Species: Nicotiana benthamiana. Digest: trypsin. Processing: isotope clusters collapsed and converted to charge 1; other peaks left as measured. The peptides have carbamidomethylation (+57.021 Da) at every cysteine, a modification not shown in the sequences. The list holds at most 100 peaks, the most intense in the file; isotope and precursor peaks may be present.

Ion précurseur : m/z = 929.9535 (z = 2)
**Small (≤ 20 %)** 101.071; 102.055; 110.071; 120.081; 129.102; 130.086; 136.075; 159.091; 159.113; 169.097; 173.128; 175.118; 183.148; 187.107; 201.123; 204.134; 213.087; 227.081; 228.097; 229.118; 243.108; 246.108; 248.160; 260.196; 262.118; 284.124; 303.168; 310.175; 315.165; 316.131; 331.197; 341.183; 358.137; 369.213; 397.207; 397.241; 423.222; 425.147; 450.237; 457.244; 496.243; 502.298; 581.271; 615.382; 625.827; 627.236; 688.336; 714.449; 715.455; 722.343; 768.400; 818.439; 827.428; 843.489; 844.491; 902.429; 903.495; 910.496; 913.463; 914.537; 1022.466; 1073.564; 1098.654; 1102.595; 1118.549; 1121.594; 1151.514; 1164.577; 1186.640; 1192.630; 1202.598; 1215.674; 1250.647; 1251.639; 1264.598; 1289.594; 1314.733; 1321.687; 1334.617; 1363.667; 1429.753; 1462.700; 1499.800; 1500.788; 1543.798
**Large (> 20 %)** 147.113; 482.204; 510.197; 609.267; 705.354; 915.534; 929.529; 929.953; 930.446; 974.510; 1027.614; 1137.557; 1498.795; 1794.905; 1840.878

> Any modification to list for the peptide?
Yes. Modification(s): cyclisation to pyroglutamate on the N-terminus and oxidation on M12.

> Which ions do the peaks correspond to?
immonium Q 101.071; immonium E 102.055; immonium H 110.071; y1-H2O 129.102; y1-NH3 130.086; immonium Y 136.075; y1 147.113; immonium W 159.091; y2 248.160; y3-H2O 331.197; a4 482.204; y4 496.243; b4 510.197; a5 581.271; b5 609.267; y10^2+ 625.827; b6 722.343; y12^2+ 768.400; y8-CH4SO 910.496; parent^2+ 929.953; b8 1022.466; y9-CH4SO 1073.564; y9 1137.557; b9 1151.514; y10-CH4SO 1186.640; y10 1250.647; b10 1264.598; b11 1363.667

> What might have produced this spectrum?
1. (pyro)-QPDWVIYHELVM(ox)TTK | firm

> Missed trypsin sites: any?
None.

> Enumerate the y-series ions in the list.
y1, y2, y4, y9, y10 and y12.

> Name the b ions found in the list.
b4, b5, b6, b8, b9, b10 and b11.

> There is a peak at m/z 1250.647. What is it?
The ion y10 gives the peak at m/z 1250.647; it corresponds to the last 10 residues (IYHELVMTTK), charge 1+.